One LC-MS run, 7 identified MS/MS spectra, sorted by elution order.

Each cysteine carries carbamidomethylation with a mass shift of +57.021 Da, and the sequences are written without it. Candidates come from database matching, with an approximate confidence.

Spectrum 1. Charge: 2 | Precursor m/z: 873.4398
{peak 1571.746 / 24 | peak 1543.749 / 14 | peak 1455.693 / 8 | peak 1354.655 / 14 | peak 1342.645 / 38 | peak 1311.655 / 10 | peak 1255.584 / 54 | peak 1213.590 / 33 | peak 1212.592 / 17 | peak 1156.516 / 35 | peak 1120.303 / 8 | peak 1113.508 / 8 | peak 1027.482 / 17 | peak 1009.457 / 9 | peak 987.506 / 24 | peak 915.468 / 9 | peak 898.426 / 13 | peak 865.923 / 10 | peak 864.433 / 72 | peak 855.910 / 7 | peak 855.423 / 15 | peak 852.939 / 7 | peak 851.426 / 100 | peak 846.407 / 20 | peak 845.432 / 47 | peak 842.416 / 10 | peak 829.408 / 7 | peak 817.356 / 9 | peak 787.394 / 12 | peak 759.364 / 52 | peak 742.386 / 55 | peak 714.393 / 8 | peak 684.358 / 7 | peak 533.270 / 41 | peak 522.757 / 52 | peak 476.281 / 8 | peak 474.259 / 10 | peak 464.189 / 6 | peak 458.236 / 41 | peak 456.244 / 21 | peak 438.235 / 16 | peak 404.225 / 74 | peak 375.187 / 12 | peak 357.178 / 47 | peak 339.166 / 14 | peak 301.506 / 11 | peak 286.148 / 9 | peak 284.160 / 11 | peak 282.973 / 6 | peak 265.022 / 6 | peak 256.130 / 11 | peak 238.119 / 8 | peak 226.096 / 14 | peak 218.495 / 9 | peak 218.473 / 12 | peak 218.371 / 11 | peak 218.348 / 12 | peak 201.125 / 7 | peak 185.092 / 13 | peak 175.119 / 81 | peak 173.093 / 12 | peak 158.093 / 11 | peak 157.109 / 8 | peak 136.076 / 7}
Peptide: ATTTVVEERPEEGTAR, probability 99%
Peak labels:
{peak 1571.746 / 24 [b15] | peak 1543.749 / 14 [?] | peak 1455.693 / 8 [y13-NH3] | peak 1354.655 / 14 [y12-NH3] | peak 1342.645 / 38 [b12] | peak 1311.655 / 10 [?] | peak 1255.584 / 54 [y11-NH3] | peak 1213.590 / 33 [b11] | peak 1212.592 / 17 [?] | peak 1156.516 / 35 [y10-NH3] | peak 1120.303 / 8 [?] | peak 1113.508 / 8 [?] | peak 1027.482 / 17 [y9-NH3] | peak 1009.457 / 9 [?] | peak 987.506 / 24 [b9] | peak 915.468 / 9 [y8] | peak 898.426 / 13 [y8-NH3] | peak 865.923 / 10 [?] | peak 864.433 / 72 [p-H2O(2+)] | peak 855.910 / 7 [?] | peak 855.423 / 15 [?] | peak 852.939 / 7 [?] | peak 851.426 / 100 [?] | peak 846.407 / 20 [?] | peak 845.432 / 47 [?] | peak 842.416 / 10 [?] | peak 829.408 / 7 [y15-NH3(2+)] | peak 817.356 / 9 [?] | peak 787.394 / 12 [y14(2+)] | peak 759.364 / 52 [y7] | peak 742.386 / 55 [?] | peak 714.393 / 8 [?] | peak 684.358 / 7 [b7-H2O] | peak 533.270 / 41 [y5] | peak 522.757 / 52 [y9(2+)] | peak 476.281 / 8 [?] | peak 474.259 / 10 [b5] | peak 464.189 / 6 [?] | peak 458.236 / 41 [y8(2+)] | peak 456.244 / 21 [b5-H2O] | peak 438.235 / 16 [?] | peak 404.225 / 74 [y4] | peak 375.187 / 12 [b4] | peak 357.178 / 47 [b4-H2O] | peak 339.166 / 14 [?] | peak 301.506 / 11 [?] | peak 286.148 / 9 [?] | peak 284.160 / 11 [?] | peak 282.973 / 6 [?] | peak 265.022 / 6 [?] | peak 256.130 / 11 [b3-H2O] | peak 238.119 / 8 [?] | peak 226.096 / 14 [?] | peak 218.495 / 9 [?] | peak 218.473 / 12 [?] | peak 218.371 / 11 [?] | peak 218.348 / 12 [?] | peak 201.125 / 7 [int TV] | peak 185.092 / 13 [?] | peak 175.119 / 81 [y1] | peak 173.093 / 12 [b2] | peak 158.093 / 11 [y1-NH3] | peak 157.109 / 8 [y1-H2O] | peak 136.076 / 7 [?]}

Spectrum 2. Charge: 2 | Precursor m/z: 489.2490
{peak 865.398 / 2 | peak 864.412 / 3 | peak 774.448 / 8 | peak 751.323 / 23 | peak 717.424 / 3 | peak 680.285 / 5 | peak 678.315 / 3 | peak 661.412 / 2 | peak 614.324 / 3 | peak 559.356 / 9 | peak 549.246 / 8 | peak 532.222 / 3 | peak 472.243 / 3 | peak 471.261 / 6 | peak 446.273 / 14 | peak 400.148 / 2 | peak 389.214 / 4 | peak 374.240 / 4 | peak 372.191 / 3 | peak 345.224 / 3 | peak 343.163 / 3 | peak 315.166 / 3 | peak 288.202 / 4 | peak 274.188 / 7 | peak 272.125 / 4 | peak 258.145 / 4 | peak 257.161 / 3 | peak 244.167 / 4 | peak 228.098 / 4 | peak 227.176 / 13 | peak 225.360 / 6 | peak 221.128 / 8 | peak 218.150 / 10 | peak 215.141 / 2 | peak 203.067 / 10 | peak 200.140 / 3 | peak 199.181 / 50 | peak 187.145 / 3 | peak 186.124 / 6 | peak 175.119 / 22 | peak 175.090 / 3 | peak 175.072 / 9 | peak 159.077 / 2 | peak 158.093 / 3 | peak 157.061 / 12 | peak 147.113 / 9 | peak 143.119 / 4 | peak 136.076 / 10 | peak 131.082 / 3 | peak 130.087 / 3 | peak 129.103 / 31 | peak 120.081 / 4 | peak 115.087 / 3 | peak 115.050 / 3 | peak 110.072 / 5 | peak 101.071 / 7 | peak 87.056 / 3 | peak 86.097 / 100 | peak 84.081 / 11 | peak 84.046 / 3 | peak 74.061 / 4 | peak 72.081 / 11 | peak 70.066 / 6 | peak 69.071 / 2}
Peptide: IIAMCNQK, probability 99%
Peak labels:
{peak 865.398 / 2 [?] | peak 864.412 / 3 [y7] | peak 774.448 / 8 [?] | peak 751.323 / 23 [y6] | peak 717.424 / 3 [?] | peak 680.285 / 5 [y5] | peak 678.315 / 3 [?] | peak 661.412 / 2 [?] | peak 614.324 / 3 [?] | peak 559.356 / 9 [?] | peak 549.246 / 8 [y4] | peak 532.222 / 3 [y4-NH3] | peak 472.243 / 3 [?] | peak 471.261 / 6 [?] | peak 446.273 / 14 [?] | peak 400.148 / 2 [?] | peak 389.214 / 4 [y3] | peak 374.240 / 4 [?] | peak 372.191 / 3 [y3-NH3] | peak 345.224 / 3 [?] | peak 343.163 / 3 [?] | peak 315.166 / 3 [?] | peak 288.202 / 4 [?] | peak 274.188 / 7 [?] | peak 272.125 / 4 [?] | peak 258.145 / 4 [y2-NH3] | peak 257.161 / 3 [y2-H2O] | peak 244.167 / 4 [?] | peak 228.098 / 4 [?] | peak 227.176 / 13 [b2] | peak 225.360 / 6 [?] | peak 221.128 / 8 [?] | peak 218.150 / 10 [?] | peak 215.141 / 2 [?] | peak 203.067 / 10 [?] | peak 200.140 / 3 [?] | peak 199.181 / 50 [a2] | peak 187.145 / 3 [?] | peak 186.124 / 6 [?] | peak 175.119 / 22 [?] | peak 175.090 / 3 [?] | peak 175.072 / 9 [?] | peak 159.077 / 2 [?] | peak 158.093 / 3 [?] | peak 157.061 / 12 [?] | peak 147.113 / 9 [y1] | peak 143.119 / 4 [?] | peak 136.076 / 10 [?] | peak 131.082 / 3 [?] | peak 130.087 / 3 [y1-NH3] | peak 129.103 / 31 [y1-H2O] | peak 120.081 / 4 [?] | peak 115.087 / 3 [?] | peak 115.050 / 3 [?] | peak 110.072 / 5 [?] | peak 101.071 / 7 [immonium Q] | peak 87.056 / 3 [immonium N] | peak 86.097 / 100 [immonium L/I] | peak 84.081 / 11 [immonium K-NH3] | peak 84.046 / 3 [immonium Q-NH3] | peak 74.061 / 4 [?] | peak 72.081 / 11 [?] | peak 70.066 / 6 [?] | peak 69.071 / 2 [?]}

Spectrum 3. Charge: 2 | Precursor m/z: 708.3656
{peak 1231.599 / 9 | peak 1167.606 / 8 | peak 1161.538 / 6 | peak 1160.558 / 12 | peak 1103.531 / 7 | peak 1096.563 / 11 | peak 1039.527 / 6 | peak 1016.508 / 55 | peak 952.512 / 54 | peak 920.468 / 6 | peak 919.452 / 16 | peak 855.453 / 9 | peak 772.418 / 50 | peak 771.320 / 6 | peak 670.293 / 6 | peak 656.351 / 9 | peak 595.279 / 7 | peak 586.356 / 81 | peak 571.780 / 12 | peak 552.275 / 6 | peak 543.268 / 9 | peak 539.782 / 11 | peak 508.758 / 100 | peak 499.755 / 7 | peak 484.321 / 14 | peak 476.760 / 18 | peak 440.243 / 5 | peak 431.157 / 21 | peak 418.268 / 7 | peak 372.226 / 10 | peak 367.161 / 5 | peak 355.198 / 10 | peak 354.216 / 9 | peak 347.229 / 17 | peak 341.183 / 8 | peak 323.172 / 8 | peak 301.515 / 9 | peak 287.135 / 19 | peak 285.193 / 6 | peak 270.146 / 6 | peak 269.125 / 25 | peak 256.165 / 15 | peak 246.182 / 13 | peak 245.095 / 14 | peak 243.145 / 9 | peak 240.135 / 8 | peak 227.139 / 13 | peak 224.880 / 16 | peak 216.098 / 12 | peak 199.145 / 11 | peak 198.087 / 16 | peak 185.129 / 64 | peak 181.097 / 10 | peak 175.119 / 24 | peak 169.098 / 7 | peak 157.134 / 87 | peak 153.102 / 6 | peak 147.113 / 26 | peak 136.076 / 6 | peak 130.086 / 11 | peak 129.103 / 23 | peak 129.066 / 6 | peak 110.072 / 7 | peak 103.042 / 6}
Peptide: AIAGSPM(+15.99)GEPAATVK, probability 99%
Peak labels:
{peak 1231.599 / 9 [y13] | peak 1167.606 / 8 [y13-CH4SO] | peak 1161.538 / 6 [?] | peak 1160.558 / 12 [y12] | peak 1103.531 / 7 [y11] | peak 1096.563 / 11 [y12-CH4SO] | peak 1039.527 / 6 [?] | peak 1016.508 / 55 [y10] | peak 952.512 / 54 [y10-CH4SO] | peak 920.468 / 6 [?] | peak 919.452 / 16 [y9] | peak 855.453 / 9 [y9-CH4SO] | peak 772.418 / 50 [y8] | peak 771.320 / 6 [?] | peak 670.293 / 6 [?] | peak 656.351 / 9 [?] | peak 595.279 / 7 [?] | peak 586.356 / 81 [y6] | peak 571.780 / 12 [y12-H2O(2+)] | peak 552.275 / 6 [y11(2+)] | peak 543.268 / 9 [y11-H2O(2+)] | peak 539.782 / 11 [?] | peak 508.758 / 100 [y10(2+)] | peak 499.755 / 7 [y10-H2O(2+)] | peak 484.321 / 14 [?] | peak 476.760 / 18 [y10-CH4SO(2+)] | peak 440.243 / 5 [?] | peak 431.157 / 21 [int PM(+15.99)GE] | peak 418.268 / 7 [y4] | peak 372.226 / 10 [?] | peak 367.161 / 5 [?] | peak 355.198 / 10 [?] | peak 354.216 / 9 [?] | peak 347.229 / 17 [y3] | peak 341.183 / 8 [int PAAT] | peak 323.172 / 8 [?] | peak 301.515 / 9 [?] | peak 287.135 / 19 [?] | peak 285.193 / 6 [?] | peak 270.146 / 6 [?] | peak 269.125 / 25 [?] | peak 256.165 / 15 [b3] | peak 246.182 / 13 [y2] | peak 245.095 / 14 [int PM(+15.99)] | peak 243.145 / 9 [?] | peak 240.135 / 8 [int PAA] | peak 227.139 / 13 [?] | peak 224.880 / 16 [?] | peak 216.098 / 12 [int AGS] | peak 199.145 / 11 [?] | peak 198.087 / 16 [int AGS-H2O] | peak 185.129 / 64 [b2] | peak 181.097 / 10 [?] | peak 175.119 / 24 [?] | peak 169.098 / 7 [int PA] | peak 157.134 / 87 [a2] | peak 153.102 / 6 [?] | peak 147.113 / 26 [y1] | peak 136.076 / 6 [?] | peak 130.086 / 11 [y1-NH3] | peak 129.103 / 23 [y1-H2O] | peak 129.066 / 6 [int AG] | peak 110.072 / 7 [?] | peak 103.042 / 6 [?]}

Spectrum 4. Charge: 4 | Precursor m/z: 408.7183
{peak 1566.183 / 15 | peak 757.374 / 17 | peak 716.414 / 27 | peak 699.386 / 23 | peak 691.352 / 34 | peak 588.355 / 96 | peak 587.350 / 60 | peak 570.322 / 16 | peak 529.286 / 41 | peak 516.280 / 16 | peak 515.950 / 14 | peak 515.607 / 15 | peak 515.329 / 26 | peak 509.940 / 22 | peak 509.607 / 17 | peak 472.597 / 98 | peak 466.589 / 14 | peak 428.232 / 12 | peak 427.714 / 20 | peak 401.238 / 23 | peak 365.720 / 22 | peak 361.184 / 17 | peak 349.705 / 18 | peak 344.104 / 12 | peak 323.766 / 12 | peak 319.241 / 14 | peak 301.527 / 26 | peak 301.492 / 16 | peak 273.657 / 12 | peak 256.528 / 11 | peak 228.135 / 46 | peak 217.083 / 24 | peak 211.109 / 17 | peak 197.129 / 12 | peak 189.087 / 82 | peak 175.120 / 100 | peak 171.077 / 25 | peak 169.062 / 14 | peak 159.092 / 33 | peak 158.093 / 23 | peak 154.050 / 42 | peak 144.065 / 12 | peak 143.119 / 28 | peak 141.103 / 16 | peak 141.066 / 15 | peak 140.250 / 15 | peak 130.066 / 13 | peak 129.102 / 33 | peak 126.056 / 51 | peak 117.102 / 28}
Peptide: SESERELAALTNRR, probability 90%
Peak labels:
{peak 1566.183 / 15 [?] | peak 757.374 / 17 [?] | peak 716.414 / 27 [?] | peak 699.386 / 23 [y12-H2O(2+)] | peak 691.352 / 34 [?] | peak 588.355 / 96 [?] | peak 587.350 / 60 [?] | peak 570.322 / 16 [?] | peak 529.286 / 41 [y4-NH3] | peak 516.280 / 16 [?] | peak 515.950 / 14 [?] | peak 515.607 / 15 [y13(3+)] | peak 515.329 / 26 [?] | peak 509.940 / 22 [?] | peak 509.607 / 17 [?] | peak 472.597 / 98 [y12(3+)] | peak 466.589 / 14 [?] | peak 428.232 / 12 [y3-NH3] | peak 427.714 / 20 [?] | peak 401.238 / 23 [y7(2+)] | peak 365.720 / 22 [y6(2+)] | peak 361.184 / 17 [?] | peak 349.705 / 18 [?] | peak 344.104 / 12 [?] | peak 323.766 / 12 [?] | peak 319.241 / 14 [?] | peak 301.527 / 26 [?] | peak 301.492 / 16 [?] | peak 273.657 / 12 [y4(2+)] | peak 256.528 / 11 [?] | peak 228.135 / 46 [?] | peak 217.083 / 24 [b2] | peak 211.109 / 17 [?] | peak 197.129 / 12 [?] | peak 189.087 / 82 [a2] | peak 175.120 / 100 [y1] | peak 171.077 / 25 [?] | peak 169.062 / 14 [?] | peak 159.092 / 33 [?] | peak 158.093 / 23 [y1-NH3] | peak 154.050 / 42 [?] | peak 144.065 / 12 [?] | peak 143.119 / 28 [?] | peak 141.103 / 16 [?] | peak 141.066 / 15 [?] | peak 140.250 / 15 [?] | peak 130.066 / 13 [?] | peak 129.102 / 33 [?] | peak 126.056 / 51 [?] | peak 117.102 / 28 [?]}

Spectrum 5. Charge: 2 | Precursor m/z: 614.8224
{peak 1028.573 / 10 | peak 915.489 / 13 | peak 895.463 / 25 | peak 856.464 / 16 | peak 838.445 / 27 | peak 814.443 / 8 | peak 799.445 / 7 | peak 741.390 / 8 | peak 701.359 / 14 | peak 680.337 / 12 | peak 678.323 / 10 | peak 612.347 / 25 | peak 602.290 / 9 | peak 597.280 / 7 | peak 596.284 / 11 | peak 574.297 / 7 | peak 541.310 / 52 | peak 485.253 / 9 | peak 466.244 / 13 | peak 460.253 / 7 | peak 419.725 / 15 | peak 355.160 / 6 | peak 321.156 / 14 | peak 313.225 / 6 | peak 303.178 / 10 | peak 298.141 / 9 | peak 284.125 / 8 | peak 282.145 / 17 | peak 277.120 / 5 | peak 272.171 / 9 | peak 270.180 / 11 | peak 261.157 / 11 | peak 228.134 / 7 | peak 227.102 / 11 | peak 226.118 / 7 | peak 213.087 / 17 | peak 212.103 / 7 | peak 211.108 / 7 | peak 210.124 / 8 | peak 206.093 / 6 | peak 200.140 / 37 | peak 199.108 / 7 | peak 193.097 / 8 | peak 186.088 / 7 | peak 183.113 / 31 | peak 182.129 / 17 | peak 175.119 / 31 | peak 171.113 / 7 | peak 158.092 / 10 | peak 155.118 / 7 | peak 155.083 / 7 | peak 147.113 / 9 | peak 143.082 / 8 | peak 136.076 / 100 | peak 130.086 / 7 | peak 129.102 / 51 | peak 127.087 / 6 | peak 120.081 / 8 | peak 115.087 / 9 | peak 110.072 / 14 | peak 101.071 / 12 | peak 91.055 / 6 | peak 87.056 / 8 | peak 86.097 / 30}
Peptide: LGYGPEAPATPR, probability 99%
Peak labels:
{peak 1028.573 / 10 [?] | peak 915.489 / 13 [?] | peak 895.463 / 25 [y9] | peak 856.464 / 16 [?] | peak 838.445 / 27 [y8] | peak 814.443 / 8 [?] | peak 799.445 / 7 [?] | peak 741.390 / 8 [y7] | peak 701.359 / 14 [?] | peak 680.337 / 12 [?] | peak 678.323 / 10 [?] | peak 612.347 / 25 [y6] | peak 602.290 / 9 [?] | peak 597.280 / 7 [?] | peak 596.284 / 11 [?] | peak 574.297 / 7 [?] | peak 541.310 / 52 [y5] | peak 485.253 / 9 [?] | peak 466.244 / 13 [?] | peak 460.253 / 7 [?] | peak 419.725 / 15 [y8(2+)] | peak 355.160 / 6 [int GPEA] | peak 321.156 / 14 [?] | peak 313.225 / 6 [?] | peak 303.178 / 10 [?] | peak 298.141 / 9 [int PEA] | peak 284.125 / 8 [int GPE] | peak 282.145 / 17 [?] | peak 277.120 / 5 [?] | peak 272.171 / 9 [y2] | peak 270.180 / 11 [?] | peak 261.157 / 11 [?] | peak 228.134 / 7 [?] | peak 227.102 / 11 [?] | peak 226.118 / 7 [?] | peak 213.087 / 17 [?] | peak 212.103 / 7 [?] | peak 211.108 / 7 [?] | peak 210.124 / 8 [?] | peak 206.093 / 6 [?] | peak 200.140 / 37 [?] | peak 199.108 / 7 [?] | peak 193.097 / 8 [?] | peak 186.088 / 7 [?] | peak 183.113 / 31 [?] | peak 182.129 / 17 [?] | peak 175.119 / 31 [y1] | peak 171.113 / 7 [b2] | peak 158.092 / 10 [y1-NH3] | peak 155.118 / 7 [?] | peak 155.083 / 7 [?] | peak 147.113 / 9 [?] | peak 143.082 / 8 [?] | peak 136.076 / 100 [immonium Y] | peak 130.086 / 7 [?] | peak 129.102 / 51 [?] | peak 127.087 / 6 [?] | peak 120.081 / 8 [?] | peak 115.087 / 9 [?] | peak 110.072 / 14 [?] | peak 101.071 / 12 [?] | peak 91.055 / 6 [?] | peak 87.056 / 8 [?] | peak 86.097 / 30 [immonium L/I]}

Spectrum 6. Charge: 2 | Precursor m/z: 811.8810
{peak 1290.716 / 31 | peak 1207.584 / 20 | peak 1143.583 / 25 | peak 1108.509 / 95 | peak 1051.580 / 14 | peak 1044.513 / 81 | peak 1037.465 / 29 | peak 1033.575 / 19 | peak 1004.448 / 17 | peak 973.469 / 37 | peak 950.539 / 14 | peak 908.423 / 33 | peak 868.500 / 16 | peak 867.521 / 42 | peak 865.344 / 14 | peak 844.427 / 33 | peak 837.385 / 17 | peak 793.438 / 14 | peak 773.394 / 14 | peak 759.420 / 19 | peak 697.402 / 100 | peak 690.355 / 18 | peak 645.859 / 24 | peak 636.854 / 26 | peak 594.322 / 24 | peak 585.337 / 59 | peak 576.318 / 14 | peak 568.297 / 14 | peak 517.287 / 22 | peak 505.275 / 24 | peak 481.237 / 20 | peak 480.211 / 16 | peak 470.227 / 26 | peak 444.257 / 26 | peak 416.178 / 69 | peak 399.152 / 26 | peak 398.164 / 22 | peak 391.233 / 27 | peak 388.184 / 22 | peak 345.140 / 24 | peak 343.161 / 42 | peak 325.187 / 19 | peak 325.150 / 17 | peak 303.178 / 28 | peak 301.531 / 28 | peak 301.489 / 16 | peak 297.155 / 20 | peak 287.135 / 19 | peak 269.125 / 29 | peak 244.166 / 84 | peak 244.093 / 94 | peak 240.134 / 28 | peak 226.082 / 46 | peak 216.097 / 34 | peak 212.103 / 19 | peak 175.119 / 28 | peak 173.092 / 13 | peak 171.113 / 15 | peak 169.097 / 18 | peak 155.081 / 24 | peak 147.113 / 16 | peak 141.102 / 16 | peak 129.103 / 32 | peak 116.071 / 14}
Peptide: ATNEVAEAM(+15.99)NANFPK, probability 99%
Peak labels:
{peak 1290.716 / 31 [?] | peak 1207.584 / 20 [y11] | peak 1143.583 / 25 [y11-CH4SO] | peak 1108.509 / 95 [y10] | peak 1051.580 / 14 [?] | peak 1044.513 / 81 [y10-CH4SO] | peak 1037.465 / 29 [y9] | peak 1033.575 / 19 [?] | peak 1004.448 / 17 [?] | peak 973.469 / 37 [y9-CH4SO] | peak 950.539 / 14 [?] | peak 908.423 / 33 [y8] | peak 868.500 / 16 [?] | peak 867.521 / 42 [?] | peak 865.344 / 14 [?] | peak 844.427 / 33 [y8-CH4SO] | peak 837.385 / 17 [y7] | peak 793.438 / 14 [?] | peak 773.394 / 14 [y7-CH4SO] | peak 759.420 / 19 [?] | peak 697.402 / 100 [?] | peak 690.355 / 18 [y6] | peak 645.859 / 24 [?] | peak 636.854 / 26 [?] | peak 594.322 / 24 [?] | peak 585.337 / 59 [?] | peak 576.318 / 14 [y5] | peak 568.297 / 14 [?] | peak 517.287 / 22 [?] | peak 505.275 / 24 [y4] | peak 481.237 / 20 [?] | peak 480.211 / 16 [?] | peak 470.227 / 26 [?] | peak 444.257 / 26 [?] | peak 416.178 / 69 [b4] | peak 399.152 / 26 [b4-NH3] | peak 398.164 / 22 [b4-H2O] | peak 391.233 / 27 [y3] | peak 388.184 / 22 [a4] | peak 345.140 / 24 [int TNE] | peak 343.161 / 42 [int NEV] | peak 325.187 / 19 [?] | peak 325.150 / 17 [int NEV-H2O] | peak 303.178 / 28 [?] | peak 301.531 / 28 [?] | peak 301.489 / 16 [?] | peak 297.155 / 20 [?] | peak 287.135 / 19 [b3] | peak 269.125 / 29 [b3-H2O] | peak 244.166 / 84 [y2] | peak 244.093 / 94 [?] | peak 240.134 / 28 [?] | peak 226.082 / 46 [?] | peak 216.097 / 34 [?] | peak 212.103 / 19 [?] | peak 175.119 / 28 [?] | peak 173.092 / 13 [b2] | peak 171.113 / 15 [?] | peak 169.097 / 18 [?] | peak 155.081 / 24 [b2-H2O] | peak 147.113 / 16 [y1] | peak 141.102 / 16 [?] | peak 129.103 / 32 [y1-H2O] | peak 116.071 / 14 [?]}

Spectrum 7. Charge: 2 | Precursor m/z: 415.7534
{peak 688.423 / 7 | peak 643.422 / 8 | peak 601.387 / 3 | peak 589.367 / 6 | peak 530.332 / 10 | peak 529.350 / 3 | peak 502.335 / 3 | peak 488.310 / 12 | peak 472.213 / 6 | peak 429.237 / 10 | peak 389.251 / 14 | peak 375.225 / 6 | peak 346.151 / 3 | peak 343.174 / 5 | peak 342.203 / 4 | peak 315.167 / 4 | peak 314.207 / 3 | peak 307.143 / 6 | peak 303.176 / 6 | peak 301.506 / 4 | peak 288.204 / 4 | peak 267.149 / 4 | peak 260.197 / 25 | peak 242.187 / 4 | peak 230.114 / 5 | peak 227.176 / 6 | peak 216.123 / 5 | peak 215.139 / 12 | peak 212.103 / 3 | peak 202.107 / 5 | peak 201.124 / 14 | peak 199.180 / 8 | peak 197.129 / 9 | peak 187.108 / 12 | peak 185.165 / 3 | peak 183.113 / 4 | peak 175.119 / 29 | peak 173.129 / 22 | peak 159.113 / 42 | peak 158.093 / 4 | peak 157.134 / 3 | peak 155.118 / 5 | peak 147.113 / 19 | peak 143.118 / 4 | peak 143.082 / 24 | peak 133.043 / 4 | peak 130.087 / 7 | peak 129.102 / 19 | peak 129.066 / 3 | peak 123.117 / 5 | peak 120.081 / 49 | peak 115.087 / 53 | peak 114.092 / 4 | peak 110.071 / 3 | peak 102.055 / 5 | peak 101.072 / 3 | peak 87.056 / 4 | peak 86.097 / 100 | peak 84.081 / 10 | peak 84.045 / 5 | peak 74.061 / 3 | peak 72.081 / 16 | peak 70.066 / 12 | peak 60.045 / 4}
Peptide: AASLLDIK, probability 99%
Peak labels:
{peak 688.423 / 7 [y6] | peak 643.422 / 8 [?] | peak 601.387 / 3 [y5] | peak 589.367 / 6 [?] | peak 530.332 / 10 [?] | peak 529.350 / 3 [?] | peak 502.335 / 3 [?] | peak 488.310 / 12 [y4] | peak 472.213 / 6 [?] | peak 429.237 / 10 [int SLLD] | peak 389.251 / 14 [?] | peak 375.225 / 6 [y3] | peak 346.151 / 3 [?] | peak 343.174 / 5 [?] | peak 342.203 / 4 [int LLD] | peak 315.167 / 4 [?] | peak 314.207 / 3 [int SLL] | peak 307.143 / 6 [?] | peak 303.176 / 6 [?] | peak 301.506 / 4 [?] | peak 288.204 / 4 [?] | peak 267.149 / 4 [?] | peak 260.197 / 25 [y2] | peak 242.187 / 4 [y2-H2O] | peak 230.114 / 5 [b3] | peak 227.176 / 6 [?] | peak 216.123 / 5 [?] | peak 215.139 / 12 [?] | peak 212.103 / 3 [b3-H2O] | peak 202.107 / 5 [?] | peak 201.124 / 14 [?] | peak 199.180 / 8 [?] | peak 197.129 / 9 [?] | peak 187.108 / 12 [?] | peak 185.165 / 3 [?] | peak 183.113 / 4 [?] | peak 175.119 / 29 [?] | peak 173.129 / 22 [?] | peak 159.113 / 42 [?] | peak 158.093 / 4 [?] | peak 157.134 / 3 [?] | peak 155.118 / 5 [?] | peak 147.113 / 19 [y1] | peak 143.118 / 4 [?] | peak 143.082 / 24 [b2] | peak 133.043 / 4 [?] | peak 130.087 / 7 [y1-NH3] | peak 129.102 / 19 [y1-H2O] | peak 129.066 / 3 [?] | peak 123.117 / 5 [?] | peak 120.081 / 49 [?] | peak 115.087 / 53 [a2] | peak 114.092 / 4 [?] | peak 110.071 / 3 [?] | peak 102.055 / 5 [?] | peak 101.072 / 3 [?] | peak 87.056 / 4 [?] | peak 86.097 / 100 [immonium L/I] | peak 84.081 / 10 [immonium K-NH3] | peak 84.045 / 5 [?] | peak 74.061 / 3 [?] | peak 72.081 / 16 [?] | peak 70.066 / 12 [?] | peak 60.045 / 4 [immonium S]}

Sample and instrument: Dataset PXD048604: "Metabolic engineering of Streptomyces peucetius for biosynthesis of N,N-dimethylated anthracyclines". organism=Streptomyces peucetius subsp. caesius. The peptides come from proteins digested with trypsin. Acquisition: HCD on Q Exactive HF.